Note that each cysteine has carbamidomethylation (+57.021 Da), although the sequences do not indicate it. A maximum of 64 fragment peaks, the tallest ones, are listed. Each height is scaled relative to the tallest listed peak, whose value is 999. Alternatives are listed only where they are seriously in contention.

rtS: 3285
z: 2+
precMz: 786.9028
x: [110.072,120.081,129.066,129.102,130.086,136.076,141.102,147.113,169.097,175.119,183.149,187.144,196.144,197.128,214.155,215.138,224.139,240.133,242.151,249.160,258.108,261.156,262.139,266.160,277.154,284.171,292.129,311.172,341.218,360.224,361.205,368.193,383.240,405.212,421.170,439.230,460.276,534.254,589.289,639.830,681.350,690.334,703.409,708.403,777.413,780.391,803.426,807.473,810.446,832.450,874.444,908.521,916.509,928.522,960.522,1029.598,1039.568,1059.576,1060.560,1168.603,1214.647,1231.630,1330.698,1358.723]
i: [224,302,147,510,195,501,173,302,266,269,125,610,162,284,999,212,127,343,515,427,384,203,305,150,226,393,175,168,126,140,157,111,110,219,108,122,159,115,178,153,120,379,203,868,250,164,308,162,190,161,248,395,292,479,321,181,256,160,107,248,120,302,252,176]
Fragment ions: y1 at 147.113, y2 at 284.171, y3 at 383.240, y6 at 708.403, y7 at 807.473, y8 at 908.521, y9 at 1039.568, y10 at 1168.603, b2 at 277.154, b3 at 405.212, b4 at 534.254, y1-H2O at 129.102, y1-NH3 at 130.086, y2-H2O at 266.160, y11-H2O^2 at 639.830, a2 at 249.160, YQE internal at 421.170, Imm-H at 110.072, Imm-Y at 136.076
Proposed sequence: IYQEMTVPDIVHK (probable)
Modifications: none
Elemental formula: C71H113N17O21S
Monoisotopic mass: 1571.8018 Da
Precursor error: -6.8 ppm
Explained intensity: 33%
Bonds covered: 9 of 12
Protein's organism: Myxococcus xanthus
Neutral mass: 1571.791 Da
Order not fixed by the main ion series: I1-Y2, P8-I10

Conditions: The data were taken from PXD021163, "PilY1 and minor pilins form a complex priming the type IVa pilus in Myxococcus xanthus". organism=Myxococcus xanthus DK 1622. Recorded for this sample: strain: DK1622 derivative. Peptides were produced with trypsin as the protease. Instrument for these spectra: Q Exactive.